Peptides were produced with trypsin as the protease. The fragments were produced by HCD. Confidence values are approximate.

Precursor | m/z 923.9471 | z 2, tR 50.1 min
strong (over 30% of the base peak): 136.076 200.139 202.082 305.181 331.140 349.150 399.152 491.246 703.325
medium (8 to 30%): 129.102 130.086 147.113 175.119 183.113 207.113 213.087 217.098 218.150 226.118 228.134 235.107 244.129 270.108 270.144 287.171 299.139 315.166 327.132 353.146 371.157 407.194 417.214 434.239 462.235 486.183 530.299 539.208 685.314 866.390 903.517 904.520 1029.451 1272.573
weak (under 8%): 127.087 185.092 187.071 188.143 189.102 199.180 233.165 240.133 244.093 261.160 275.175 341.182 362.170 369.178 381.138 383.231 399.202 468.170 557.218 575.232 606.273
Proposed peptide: FSNLIGSVYYPDGESAK
Est. probability: 99%
PTMs: none; Error: +0.6 ppm; Matched intensity: 80%; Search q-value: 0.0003; Neutral mass: 1845.880 Da
Assignments: 703.325: y(7), 349.150: b(3), 491.246: y(5), 331.140: b(3)-H2O, 399.152: internal PDGE, 136.076: Imm-Y, 305.181: y(3), 202.082: internal SN, 200.139: y(2)-H2O, 270.108: internal PDG, 434.239: a(4), 315.166: internal SNL, 866.390: y(8), 462.235: b(4), 226.118: internal GSV-H2O, 213.087: internal PD, 129.102: y(1)-H2O, 235.107: b(2), 228.134: internal NL, 147.113: y(1), 685.314: y(7)-H2O, 1029.451: y(9), 244.129: internal GSV, 1272.573: y(12), 207.113: a(2), 217.098: b(2)-H2O, 299.139: internal YY-CO, 486.183: internal PDGES, 327.132: internal YY, 287.171: y(3)-H2O, 407.194: internal GSVY, 130.086: y(1)-NH3, 218.150: y(2), 185.092: internal PD-CO, 187.071: internal GE, 606.273: y(6), 557.218: internal PDGESA